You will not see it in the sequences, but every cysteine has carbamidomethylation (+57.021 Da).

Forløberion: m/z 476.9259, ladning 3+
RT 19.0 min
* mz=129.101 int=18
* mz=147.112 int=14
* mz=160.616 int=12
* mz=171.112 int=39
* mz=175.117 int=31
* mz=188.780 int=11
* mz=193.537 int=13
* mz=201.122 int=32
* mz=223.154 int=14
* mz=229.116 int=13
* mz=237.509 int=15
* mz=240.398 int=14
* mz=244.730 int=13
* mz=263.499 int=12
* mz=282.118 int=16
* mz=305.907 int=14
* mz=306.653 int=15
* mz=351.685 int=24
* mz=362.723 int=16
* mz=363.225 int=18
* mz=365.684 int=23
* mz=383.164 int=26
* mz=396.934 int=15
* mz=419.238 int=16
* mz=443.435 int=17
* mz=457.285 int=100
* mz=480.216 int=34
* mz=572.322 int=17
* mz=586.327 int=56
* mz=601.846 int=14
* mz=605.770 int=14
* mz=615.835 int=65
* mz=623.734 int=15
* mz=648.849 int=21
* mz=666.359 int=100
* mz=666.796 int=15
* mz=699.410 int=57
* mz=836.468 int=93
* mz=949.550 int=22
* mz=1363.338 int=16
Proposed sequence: PTSGHIHLEPGKR (near certain)
Explained intensity: 62%; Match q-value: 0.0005; Peptide ends: one end was not made by the enzyme; Residues whose order the peaks leave open: G4-H5, P10-K12
Assignments:
* mz=129.101 int=18 none
* mz=147.112 int=14 none
* mz=160.616 int=12 none
* mz=171.112 int=39 a2
* mz=175.117 int=31 y1
* mz=188.780 int=11 none
* mz=193.537 int=13 none
* mz=201.122 int=32 none
* mz=223.154 int=14 none
* mz=229.116 int=13 none
* mz=237.509 int=15 none
* mz=240.398 int=14 none
* mz=244.730 int=13 none
* mz=263.499 int=12 none
* mz=282.118 int=16 internal SGH
* mz=305.907 int=14 none
* mz=306.653 int=15 none
* mz=351.685 int=24 none
* mz=362.723 int=16 none
* mz=363.225 int=18 none
* mz=365.684 int=23 b7^2
* mz=383.164 int=26 internal TSGH
* mz=396.934 int=15 none
* mz=419.238 int=16 none
* mz=443.435 int=17 none
* mz=457.285 int=100 y4
* mz=480.216 int=34 b5
* mz=572.322 int=17 y10^2
* mz=586.327 int=56 y5
* mz=601.846 int=14 none
* mz=605.770 int=14 none
* mz=615.835 int=65 y11^2
* mz=623.734 int=15 none
* mz=648.849 int=21 none
* mz=666.359 int=100 y12^2
* mz=666.796 int=15 none
* mz=699.410 int=57 y6
* mz=836.468 int=93 y7
* mz=949.550 int=22 y8
* mz=1363.338 int=16 none

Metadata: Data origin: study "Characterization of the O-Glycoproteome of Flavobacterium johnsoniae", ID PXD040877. The sample was prepared from Flavobacterium johnsoniae UW101. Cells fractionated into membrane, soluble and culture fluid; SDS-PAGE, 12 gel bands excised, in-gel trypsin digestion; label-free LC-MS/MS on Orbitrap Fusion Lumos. Recorded for this sample: strain: UW101; material: soluble fraction; extract: SDS-PAGE gel bands, trypsin digest. The protease here was trypsin. Which instrument? Orbitrap Fusion Lumos.